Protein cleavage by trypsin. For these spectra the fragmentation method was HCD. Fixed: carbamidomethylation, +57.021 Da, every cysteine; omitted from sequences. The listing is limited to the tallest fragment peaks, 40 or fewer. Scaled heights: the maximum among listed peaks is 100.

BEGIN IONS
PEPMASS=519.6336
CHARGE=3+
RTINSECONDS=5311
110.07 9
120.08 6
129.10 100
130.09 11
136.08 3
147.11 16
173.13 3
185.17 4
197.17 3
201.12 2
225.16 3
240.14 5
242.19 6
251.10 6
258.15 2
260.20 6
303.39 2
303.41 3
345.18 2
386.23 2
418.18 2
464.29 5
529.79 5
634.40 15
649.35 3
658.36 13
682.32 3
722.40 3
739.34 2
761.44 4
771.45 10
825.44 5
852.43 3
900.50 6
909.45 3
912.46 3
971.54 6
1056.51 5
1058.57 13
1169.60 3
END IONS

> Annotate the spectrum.
imm. H (110.07), imm. F (120.08), y1-H2O (129.10), y1-NH3 (130.09), y1 (147.11), int. SI-CO (173.13), int. SI (201.12), b2-NH3 (225.16), int. GSI-H2O (240.14), b2 (242.19), int. GSI (258.15), y2 (260.20), int. GSIS (345.18), y7²⁺ (386.23), y4 (464.29), y10²⁺ (529.79), y6 (634.40), b13²⁺ (649.35), y13²⁺ (658.36), y14²⁺ (722.40), y7 (771.45), y8 (900.50), y9 (971.54), y10 (1058.57)

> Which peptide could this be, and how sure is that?
LKGSISAEHGIGFLK
Chance of being right: 0.99